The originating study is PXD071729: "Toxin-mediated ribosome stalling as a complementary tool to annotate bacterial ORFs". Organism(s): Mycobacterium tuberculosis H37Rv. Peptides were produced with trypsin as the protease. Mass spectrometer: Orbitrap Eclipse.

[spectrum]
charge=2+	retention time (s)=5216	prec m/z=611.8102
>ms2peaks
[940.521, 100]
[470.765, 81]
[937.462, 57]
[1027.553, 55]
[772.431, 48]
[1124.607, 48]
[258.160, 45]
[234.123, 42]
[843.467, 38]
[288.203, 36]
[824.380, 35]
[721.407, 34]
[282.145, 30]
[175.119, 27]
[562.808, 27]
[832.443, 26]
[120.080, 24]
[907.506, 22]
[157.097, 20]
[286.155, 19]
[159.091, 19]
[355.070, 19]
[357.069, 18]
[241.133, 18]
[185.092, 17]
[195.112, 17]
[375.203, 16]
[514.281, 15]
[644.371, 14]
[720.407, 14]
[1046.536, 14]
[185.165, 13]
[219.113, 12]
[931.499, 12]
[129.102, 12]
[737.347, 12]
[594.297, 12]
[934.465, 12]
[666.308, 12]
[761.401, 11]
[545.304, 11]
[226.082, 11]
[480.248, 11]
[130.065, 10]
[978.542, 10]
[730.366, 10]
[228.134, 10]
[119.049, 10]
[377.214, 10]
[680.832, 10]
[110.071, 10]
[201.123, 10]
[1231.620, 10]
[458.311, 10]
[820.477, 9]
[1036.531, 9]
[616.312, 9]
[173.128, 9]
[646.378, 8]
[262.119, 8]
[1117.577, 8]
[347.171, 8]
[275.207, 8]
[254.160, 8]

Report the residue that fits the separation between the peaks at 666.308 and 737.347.
The peaks are 71.039 apart, matching alanine (A) with residue mass 71.037.

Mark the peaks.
{"120.08": "immonium F", "129.10": "y1-H2O", "159.09": "immonium W", "258.16": "a2", "286.16": "b2", "480.25": "y4", "666.31": "y6", "737.35": "y7", "824.38": "y8", "937.46": "y9", "1036.53": "y10"}

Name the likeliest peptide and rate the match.
1. WVISAGEFGEK | 0.99
Probable second peptide in the scan: NFLVENADVADEIEKK [z=3] - b2 262.12, y2 275.21, b3 375.20, y5 646.38, y6 761.40, y7 832.44, y9 1046.54, y10 1117.58, y11 1231.62